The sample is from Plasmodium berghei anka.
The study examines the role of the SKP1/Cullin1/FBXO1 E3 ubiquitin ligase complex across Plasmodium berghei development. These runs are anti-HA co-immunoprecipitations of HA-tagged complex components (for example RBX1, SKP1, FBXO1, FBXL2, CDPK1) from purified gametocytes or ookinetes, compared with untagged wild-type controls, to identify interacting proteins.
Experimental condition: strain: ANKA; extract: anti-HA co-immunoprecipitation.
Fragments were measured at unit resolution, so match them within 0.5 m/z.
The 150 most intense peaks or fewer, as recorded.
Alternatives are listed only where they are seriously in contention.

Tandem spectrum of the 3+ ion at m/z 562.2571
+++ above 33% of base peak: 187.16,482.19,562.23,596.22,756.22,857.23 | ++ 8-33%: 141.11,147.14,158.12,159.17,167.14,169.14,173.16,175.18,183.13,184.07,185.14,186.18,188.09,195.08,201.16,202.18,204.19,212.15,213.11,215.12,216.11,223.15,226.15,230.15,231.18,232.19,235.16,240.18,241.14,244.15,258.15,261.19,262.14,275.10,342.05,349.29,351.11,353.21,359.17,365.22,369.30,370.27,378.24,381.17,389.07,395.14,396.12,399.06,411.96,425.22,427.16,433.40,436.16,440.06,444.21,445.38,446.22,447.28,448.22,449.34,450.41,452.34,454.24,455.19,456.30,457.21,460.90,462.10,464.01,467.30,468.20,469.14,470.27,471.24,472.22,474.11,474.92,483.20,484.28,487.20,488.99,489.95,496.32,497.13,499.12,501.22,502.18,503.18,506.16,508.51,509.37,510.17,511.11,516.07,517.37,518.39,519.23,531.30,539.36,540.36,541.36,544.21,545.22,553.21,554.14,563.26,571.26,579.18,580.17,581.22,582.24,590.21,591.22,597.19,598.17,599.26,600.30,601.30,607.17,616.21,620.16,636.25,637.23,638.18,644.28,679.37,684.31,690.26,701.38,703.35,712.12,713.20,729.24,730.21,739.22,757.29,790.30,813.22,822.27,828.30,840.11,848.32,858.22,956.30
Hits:
- NDEKEIVTC(cam)NSYGR: confident, 99%
Calculated mass: 1683.7522 Da
Mass error: -1.6 ppm
Share of listed intensity explained: 22%
Bond coverage: 10 of 13
Observed mass: 1683.749 Da
Residues whose order the peaks leave open: N1-D2, E3-K4, G13-R14
Matched peaks: y2 at 232.19; y3 at 395.14; y4 at 482.19; y5 at 596.22; y6 at 756.22; y7 at 857.23; y8 at 956.30; b2 at 230.15; b4 at 487.20; b5 at 616.21; b6 at 729.24; b7 at 828.30; b3-NH3 at 342.05; b11-H2O(2+) or b11-NH3(2+) at 637.23; y4+i at 483.20; y5+i at 597.19; b6+i at 730.21; y6+i at 757.29; y7+i at 858.22